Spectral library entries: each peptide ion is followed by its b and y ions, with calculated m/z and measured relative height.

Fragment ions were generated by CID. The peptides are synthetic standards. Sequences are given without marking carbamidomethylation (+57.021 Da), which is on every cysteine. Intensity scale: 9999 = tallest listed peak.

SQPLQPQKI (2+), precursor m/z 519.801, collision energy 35
- 216.098 (2961) = b2;
- 243.158 (53) = y4²⁺;
- 260.197 (369) = y2;
- 313.151 (55) = b3;
- 363.729 (8) = y6²⁺;
- 388.255 (32) = y3;
- 412.255 (4970) = y7²⁺;
- 426.235 (414) = b4;
- 454.253 (213) = b8²⁺;
- 476.285 (52) = y8²⁺;
- 485.308 (2197) = y4;
- 554.293 (1608) = b5;
- 613.367 (440) = y5;
- 651.346 (24) = b6;
- 726.451 (126) = y6;
- 779.405 (469) = b7;
- 823.504 (9999) = y7;
- 907.500 (71) = b8

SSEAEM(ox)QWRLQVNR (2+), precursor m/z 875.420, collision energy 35
- 289.162 (669) = y2;
- 304.114 (341) = b3;
- 375.151 (471) = b4;
- 388.230 (1118) = y3;
- 486.280 (622) = y7²⁺;
- 504.194 (649) = b5;
- 516.289 (2295) = y4;
- 550.310 (1163) = y8²⁺;
- 561.238 (862) = b9²⁺;
- 617.780 (349) = b10²⁺;
- 623.827 (4948) = y9²⁺;
- 629.373 (4004) = y5;
- 651.229 (287) = b6;
- 723.867 (9999) = y11²⁺;
- 731.343 (875) = b12²⁺;
- 779.288 (3454) = b7;
- 785.474 (1363) = y6;
- 788.365 (1836) = b13²⁺;
- 788.388 (1836) = y12²⁺;
- 965.367 (704) = b8;
- 971.553 (579) = y7;
- 1099.612 (29) = y8;
- 1121.468 (3418) = b9;
- 1234.552 (846) = b10;
- 1246.647 (229) = y9;
- 1362.611 (915) = b11;
- 1446.727 (218) = y11;
- 1461.679 (923) = b12;
- 1575.722 (1867) = b13;
- 1575.770 (1867) = y12

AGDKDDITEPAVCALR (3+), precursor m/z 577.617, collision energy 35
- 175.119 (125) = y1;
- 180.124 (5) = y3²⁺;
- 244.093 (97) = b3;
- 244.111 (97) = b5²⁺;
- 260.139 (90) = y4²⁺;
- 288.203 (305) = y2;
- 301.624 (31) = b6²⁺;
- 309.673 (249) = y5²⁺;
- 345.192 (90) = y6²⁺;
- 358.167 (52) = b7²⁺;
- 359.240 (473) = y3;
- 372.188 (95) = b4;
- 393.718 (9999) = y7²⁺;
- 408.690 (406) = b8²⁺;
- 458.239 (606) = y8²⁺;
- 473.212 (1734) = b9²⁺;
- 487.215 (49) = b5;
- 508.763 (377) = y9²⁺;
- 519.271 (2087) = y4;
- 521.738 (660) = b10²⁺;
- 557.257 (1992) = b11²⁺;
- 565.305 (467) = y10²⁺;
- 602.242 (142) = b6;
- 606.791 (1044) = b12²⁺;
- 618.339 (1489) = y5;
- 622.819 (60) = y11²⁺;
- 680.332 (73) = y12²⁺;
- 686.806 (509) = b13²⁺;
- 689.376 (756) = y6;
- 715.326 (1150) = b7;
- 722.325 (588) = b14²⁺;
- 744.380 (104) = y13²⁺;
- 778.867 (489) = b15²⁺;
- 786.429 (5175) = y7;
- 816.373 (966) = b8;
- 830.404 (31) = y15²⁺;
- 915.472 (245) = y8;
- 945.416 (4980) = b9;
- 1016.519 (58) = y9;
- 1113.506 (158) = b11;
- 1129.603 (20) = y10;
- 1212.574 (45) = b12

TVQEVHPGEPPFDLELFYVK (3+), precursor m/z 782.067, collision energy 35
- 246.181 (33) = y2;
- 278.660 (1) = y4²⁺;
- 329.182 (106) = b3;
- 409.245 (246) = y3;
- 456.265 (46) = y7²⁺;
- 458.225 (156) = b4;
- 489.238 (94) = b9²⁺;
- 513.779 (12) = y8²⁺;
- 537.764 (117) = b10²⁺;
- 556.313 (463) = y4;
- 557.293 (307) = b5;
- 586.291 (178) = b11²⁺;
- 587.313 (17) = y9²⁺;
- 635.840 (268) = y10²⁺;
- 659.825 (324) = b12²⁺;
- 669.397 (530) = y5;
- 684.366 (8334) = y11²⁺;
- 694.352 (551) = b6;
- 717.338 (224) = b13²⁺;
- 748.887 (134) = y12²⁺;
- 773.880 (96) = b14²⁺;
- 777.398 (1) = y13²⁺;
- 791.405 (11) = b7;
- 798.440 (544) = y6;
- 825.924 (1424) = y14²⁺;
- 838.402 (359) = b15²⁺;
- 848.426 (36) = b8;
- 894.454 (972) = y15²⁺;
- 894.944 (972) = b16²⁺;
- 911.524 (418) = y7;
- 943.988 (845) = y16²⁺;
- 968.478 (361) = b17²⁺;
- 977.469 (3051) = b9;
- 1008.509 (1935) = y17²⁺;
- 1026.551 (535) = y8;
- 1050.010 (243) = b18²⁺;
- 1072.539 (9999) = y18²⁺;
- 1074.521 (1218) = b10;
- 1099.544 (271) = b19²⁺;
- 1122.073 (89) = y19²⁺;
- 1171.574 (5) = b11;
- 1173.619 (173) = y9;
- 1270.672 (263) = y10;
- 1318.643 (40) = b12;
- 1367.725 (225) = y11;
- 1433.670 (27) = b13;
- 1496.767 (8) = y12;
- 1546.754 (2) = b14;
- 1553.789 (39) = y13;
- 1650.841 (45) = y14;
- 1675.796 (5) = b15;
- 1787.900 (2) = y15

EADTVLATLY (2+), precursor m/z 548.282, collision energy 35
- 182.081 (4770) = y1;
- 295.165 (2357) = y2;
- 316.114 (219) = b3;
- 396.213 (4719) = y3;
- 417.162 (1482) = b4;
- 467.250 (6083) = y4;
- 516.230 (3327) = b5;
- 580.334 (4150) = y5;
- 629.314 (5580) = b6;
- 679.403 (322) = y6;
- 700.351 (6464) = b7;
- 780.450 (397) = y7;
- 801.399 (4460) = b8;
- 895.477 (178) = y8;
- 914.483 (9999) = b9;
- 966.514 (81) = y9

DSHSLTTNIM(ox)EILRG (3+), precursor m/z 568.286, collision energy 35
- 173.116 (61) = y3²⁺;
- 203.066 (93) = b2;
- 214.082 (68) = b4²⁺;
- 232.140 (547) = y2;
- 294.179 (160) = y5²⁺;
- 321.148 (74) = b6²⁺;
- 340.125 (251) = b3;
- 345.224 (850) = y3;
- 367.697 (810) = y6²⁺;
- 424.239 (1124) = y7²⁺;
- 427.157 (441) = b4;
- 428.693 (541) = b8²⁺;
- 458.309 (878) = y4;
- 481.260 (1196) = y8²⁺;
- 485.235 (1436) = b9²⁺;
- 540.241 (9999) = b5;
- 558.753 (6676) = b10²⁺;
- 582.308 (270) = y10²⁺;
- 587.351 (1332) = y5;
- 623.274 (899) = b11²⁺;
- 641.289 (330) = b6;
- 679.816 (1195) = b12²⁺;
- 682.366 (186) = y12²⁺;
- 734.387 (1734) = y6;
- 736.359 (1220) = b13²⁺;
- 742.337 (314) = b7;
- 750.896 (374) = y13²⁺;
- 794.412 (102) = y14²⁺;
- 814.409 (400) = b14²⁺;
- 847.471 (196) = y7;
- 856.380 (779) = b8;
- 961.514 (348) = y8;
- 969.464 (350) = b9;
- 1062.561 (8) = y9;
- 1245.542 (38) = b11

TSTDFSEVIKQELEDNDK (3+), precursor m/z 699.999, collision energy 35
- 246.108 (11) = y4²⁺;
- 262.140 (33) = y2;
- 290.135 (14) = b3;
- 310.630 (11) = y5²⁺;
- 367.172 (52) = y6²⁺;
- 376.183 (138) = y3;
- 405.162 (126) = b4;
- 491.210 (326) = y4;
- 495.722 (234) = y8²⁺;
- 552.230 (123) = b5;
- 559.770 (523) = y9²⁺;
- 616.312 (505) = y10²⁺;
- 618.809 (158) = b11²⁺;
- 620.252 (949) = y5;
- 639.262 (87) = b6;
- 665.846 (435) = y11²⁺;
- 683.330 (854) = b12²⁺;
- 730.367 (545) = y12²⁺;
- 733.336 (664) = y6;
- 739.872 (362) = b13²⁺;
- 768.305 (45) = b7;
- 773.883 (1573) = y13²⁺;
- 804.394 (130) = b14²⁺;
- 847.418 (1684) = y14²⁺;
- 861.907 (75) = b15²⁺;
- 862.379 (345) = y7;
- 867.373 (71) = b8;
- 904.931 (2204) = y15²⁺;
- 918.929 (216) = b16²⁺;
- 955.455 (9999) = y16²⁺;
- 976.442 (176) = b17²⁺;
- 980.457 (252) = b9;
- 990.437 (400) = y8;
- 998.971 (874) = y17²⁺;
- 1108.552 (49) = b10;
- 1118.532 (20) = y9;
- 1231.616 (9) = y10;
- 1236.611 (20) = b11;
- 1330.685 (2) = y11;
- 1365.653 (17) = b12;
- 1459.728 (3) = y12;
- 1478.737 (5) = b13

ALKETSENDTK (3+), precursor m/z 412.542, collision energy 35
- 147.113 (712) = y1;
- 157.115 (1819) = b3²⁺;
- 182.097 (132) = y3²⁺;
- 185.128 (1676) = b2;
- 239.119 (324) = y4²⁺;
- 248.160 (1991) = y2;
- 272.160 (1688) = b5²⁺;
- 303.640 (624) = y5²⁺;
- 313.223 (827) = b3;
- 315.676 (2119) = b6²⁺;
- 347.156 (936) = y6²⁺;
- 380.198 (2252) = b7²⁺;
- 437.219 (346) = b8²⁺;
- 442.266 (489) = b4;
- 462.201 (620) = y8²⁺;
- 477.230 (3564) = y4;
- 494.733 (3444) = b9²⁺;
- 526.249 (9999) = y9²⁺;
- 543.314 (503) = b5;
- 545.257 (1628) = b10²⁺;
- 582.791 (3298) = y10²⁺;
- 606.273 (1549) = y5;
- 630.346 (310) = b6;
- 693.305 (321) = y6;
- 759.388 (99) = b7;
- 794.353 (217) = y7;
- 923.395 (60) = y8

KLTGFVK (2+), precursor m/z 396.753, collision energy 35
- 147.113 (1333) = y1;
- 242.186 (603) = b2;
- 246.181 (369) = y2;
- 276.163 (29) = y5²⁺;
- 323.700 (50) = b6²⁺;
- 332.705 (22) = y6²⁺;
- 343.234 (145) = b3;
- 393.250 (5) = y3;
- 450.271 (652) = y4;
- 547.324 (438) = b5;
- 551.319 (7524) = y5;
- 646.392 (2842) = b6;
- 664.403 (9999) = y6

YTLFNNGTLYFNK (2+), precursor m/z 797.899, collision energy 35
- 261.156 (1711) = y2;
- 265.118 (639) = b2;
- 378.202 (459) = b3;
- 393.213 (27) = y6²⁺;
- 408.224 (5795) = y3;
- 525.271 (936) = b4;
- 535.767 (96) = y9²⁺;
- 571.287 (8236) = y4;
- 609.301 (742) = y10²⁺;
- 639.314 (920) = b5;
- 665.843 (3615) = y11²⁺;
- 684.372 (3188) = y5;
- 716.367 (1091) = y12²⁺;
- 753.357 (914) = b6;
- 785.419 (1327) = y6;
- 810.378 (197) = b7;
- 842.441 (5073) = y7;
- 911.426 (279) = b8;
- 956.484 (4692) = y8;
- 1024.510 (983) = b9;
- 1070.526 (9999) = y9;
- 1187.573 (1346) = b10;
- 1217.595 (7128) = y10;
- 1330.679 (2561) = y11;
- 1334.642 (665) = b11;
- 1431.727 (512) = y12;
- 1448.684 (422) = b12

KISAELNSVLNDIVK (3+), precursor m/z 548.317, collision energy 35
- 200.631 (4) = b4²⁺;
- 242.186 (75) = b2;
- 246.181 (165) = y2;
- 265.153 (5) = b5²⁺;
- 294.671 (15) = y5²⁺;
- 321.695 (88) = b6²⁺;
- 329.218 (68) = b3;
- 351.213 (696) = y6²⁺;
- 359.265 (123) = y3;
- 378.716 (230) = b7²⁺;
- 400.255 (325) = b4;
- 400.747 (843) = y7²⁺;
- 422.232 (1470) = b8²⁺;
- 444.263 (482) = y8²⁺;
- 471.766 (1844) = b9²⁺;
- 474.292 (236) = y4;
- 501.285 (410) = y9²⁺;
- 528.308 (1415) = b10²⁺;
- 529.298 (832) = b5;
- 557.827 (97) = y10²⁺;
- 585.330 (160) = b11²⁺;
- 588.335 (2225) = y5;
- 622.348 (38) = y11²⁺;
- 642.382 (671) = b6;
- 657.867 (27) = y12²⁺;
- 699.385 (521) = b13²⁺;
- 701.383 (9999) = y13²⁺;
- 701.419 (9999) = y6;
- 748.920 (2368) = b14²⁺;
- 756.425 (751) = b7;
- 800.488 (834) = y7;
- 843.457 (1033) = b8;
- 887.520 (425) = y8;
- 942.525 (466) = b9;
- 1001.563 (40) = y9;
- 1055.609 (5) = b10;
- 1284.679 (5) = b12

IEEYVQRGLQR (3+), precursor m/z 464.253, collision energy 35
- 152.092 (8) = y2²⁺;
- 175.119 (10) = y1;
- 208.634 (4) = y3²⁺;
- 243.134 (1207) = b2;
- 303.178 (25) = y2;
- 315.196 (77) = y5²⁺;
- 372.177 (186) = b3;
- 379.225 (229) = y6²⁺;
- 416.262 (106) = y3;
- 428.759 (432) = y7²⁺;
- 473.283 (86) = y4;
- 488.248 (14) = b8²⁺;
- 510.291 (828) = y8²⁺;
- 535.240 (42) = b4;
- 544.790 (13) = b9²⁺;
- 574.812 (9999) = y9²⁺;
- 608.820 (11) = b10²⁺;
- 629.384 (14) = y5;
- 634.308 (34) = b5;
- 639.333 (3598) = y10²⁺;
- 757.443 (4) = y6;
- 762.367 (11) = b6;
- 856.511 (1) = y7;
- 975.489 (4) = b8